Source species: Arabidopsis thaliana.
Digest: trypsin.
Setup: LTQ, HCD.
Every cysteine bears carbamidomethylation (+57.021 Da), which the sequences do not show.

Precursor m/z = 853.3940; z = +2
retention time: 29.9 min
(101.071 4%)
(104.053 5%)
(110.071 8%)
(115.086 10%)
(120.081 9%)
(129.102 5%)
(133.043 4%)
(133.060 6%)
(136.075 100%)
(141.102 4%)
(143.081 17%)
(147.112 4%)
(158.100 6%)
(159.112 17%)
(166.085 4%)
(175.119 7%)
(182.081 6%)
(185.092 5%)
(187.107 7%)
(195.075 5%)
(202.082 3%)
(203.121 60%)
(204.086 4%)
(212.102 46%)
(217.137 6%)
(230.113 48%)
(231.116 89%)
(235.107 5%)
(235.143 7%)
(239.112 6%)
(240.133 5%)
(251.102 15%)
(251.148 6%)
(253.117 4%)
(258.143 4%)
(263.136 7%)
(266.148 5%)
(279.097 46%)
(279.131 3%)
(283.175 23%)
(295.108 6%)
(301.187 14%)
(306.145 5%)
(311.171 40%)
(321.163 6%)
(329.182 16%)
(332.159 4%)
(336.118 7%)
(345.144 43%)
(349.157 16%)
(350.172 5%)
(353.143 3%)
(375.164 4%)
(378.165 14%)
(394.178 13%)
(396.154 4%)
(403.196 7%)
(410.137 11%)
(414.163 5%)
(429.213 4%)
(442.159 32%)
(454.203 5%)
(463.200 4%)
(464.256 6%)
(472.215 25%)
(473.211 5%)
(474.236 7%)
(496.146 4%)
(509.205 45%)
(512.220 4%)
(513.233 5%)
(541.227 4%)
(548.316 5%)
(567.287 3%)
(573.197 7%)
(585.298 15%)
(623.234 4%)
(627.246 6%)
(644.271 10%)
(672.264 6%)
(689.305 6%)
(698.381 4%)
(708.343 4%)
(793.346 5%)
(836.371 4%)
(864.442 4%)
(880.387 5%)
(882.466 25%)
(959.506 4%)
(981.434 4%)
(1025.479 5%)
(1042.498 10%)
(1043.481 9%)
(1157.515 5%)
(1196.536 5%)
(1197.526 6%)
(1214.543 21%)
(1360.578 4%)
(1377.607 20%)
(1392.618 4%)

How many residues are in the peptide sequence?
The peptide is 16 residues long.

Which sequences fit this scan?
AASVYGDCPSILHTTN
Chance of being right: 99%

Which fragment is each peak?
110.071: imm. H | 115.086: a2 | 133.043: imm. C(cam) | 133.060: y1 | 136.075: imm. Y | 143.081: b2 | 212.102: b3-18 | 230.113: b3 | 240.133: ASV-18 internal | 258.143: ASV internal | 301.187: a4 | 311.171: b4-18 | 329.182: b4 | 332.159: SVY-18 internal | 336.118: YGD internal | 350.172: SVY internal | 454.203: y4-18 | 472.215: y4 | 474.236: b5-18 | 496.146: YGDC internal | 513.233: y9-17(2+) | 548.316: PSILH internal | 567.287: y5-18 | 585.298: y5 | 689.305: y12(2+) | 698.381: y6 | 882.466: y8 | 1025.479: y9-17 | 1042.498: y9 | 1157.515: y10 | 1196.536: y11-18 | 1197.526: y11-17 | 1214.543: y11 | 1360.578: y12-17 | 1377.607: y12

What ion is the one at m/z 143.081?
The peak at m/z 143.081 is assigned to b2, which represents the first 2 residues (AA), charge 1+.

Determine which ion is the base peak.
m/z 136.075 is labelled imm. Y, which refers to the immonium ion of tyrosine.